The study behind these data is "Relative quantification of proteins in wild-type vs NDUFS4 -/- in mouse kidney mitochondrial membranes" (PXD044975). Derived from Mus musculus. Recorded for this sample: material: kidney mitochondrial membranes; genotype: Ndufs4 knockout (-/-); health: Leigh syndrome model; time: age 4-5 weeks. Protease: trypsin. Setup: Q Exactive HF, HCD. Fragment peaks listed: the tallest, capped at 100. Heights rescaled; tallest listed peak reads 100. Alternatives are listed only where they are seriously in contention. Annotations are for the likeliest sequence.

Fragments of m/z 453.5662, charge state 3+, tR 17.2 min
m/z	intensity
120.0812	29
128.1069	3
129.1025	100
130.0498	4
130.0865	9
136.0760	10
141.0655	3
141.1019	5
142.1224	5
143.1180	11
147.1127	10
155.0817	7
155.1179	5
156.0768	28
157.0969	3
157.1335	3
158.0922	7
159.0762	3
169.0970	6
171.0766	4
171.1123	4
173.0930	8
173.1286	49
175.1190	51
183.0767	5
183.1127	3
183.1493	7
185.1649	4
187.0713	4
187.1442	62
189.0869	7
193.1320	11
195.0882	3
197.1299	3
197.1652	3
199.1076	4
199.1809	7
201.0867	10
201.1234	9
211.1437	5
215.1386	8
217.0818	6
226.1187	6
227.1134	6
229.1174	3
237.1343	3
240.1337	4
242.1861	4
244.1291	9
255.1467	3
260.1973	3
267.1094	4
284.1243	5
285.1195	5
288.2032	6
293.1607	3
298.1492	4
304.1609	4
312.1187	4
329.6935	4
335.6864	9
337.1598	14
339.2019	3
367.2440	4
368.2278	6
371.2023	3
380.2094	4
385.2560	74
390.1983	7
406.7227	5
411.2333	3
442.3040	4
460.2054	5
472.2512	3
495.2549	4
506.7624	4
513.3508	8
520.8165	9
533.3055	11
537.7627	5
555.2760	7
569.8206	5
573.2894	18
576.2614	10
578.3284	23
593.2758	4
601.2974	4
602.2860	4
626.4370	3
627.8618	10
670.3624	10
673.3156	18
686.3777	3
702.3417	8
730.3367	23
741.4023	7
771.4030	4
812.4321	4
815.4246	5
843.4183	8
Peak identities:
* 129.1025 = y1-18
* 130.0865 = y1-17
* 147.1127 = y1
* 189.0869 = a2
* 217.0818 = b2
* 337.1598 = y6^2
* 390.1983 = y3
* 460.2054 = b4
* 555.2760 = b5-18
* 573.2894 = b5
* 576.2614 = y5
* 673.3156 = y6
* 686.3777 = b6
Assignment: SEDKLIPADNEK
Confidence: probable, 85%
Close rivals: none in contention
Modifications: none | Formula: C57H95N15O23 | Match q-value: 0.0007 | Taxon: Mus musculus | Observed mass: 1357.677 Da | Termini: one end was not made by the enzyme | Stretches of unproven order: S1-E2, D3-K4, A8-D9, N10-E11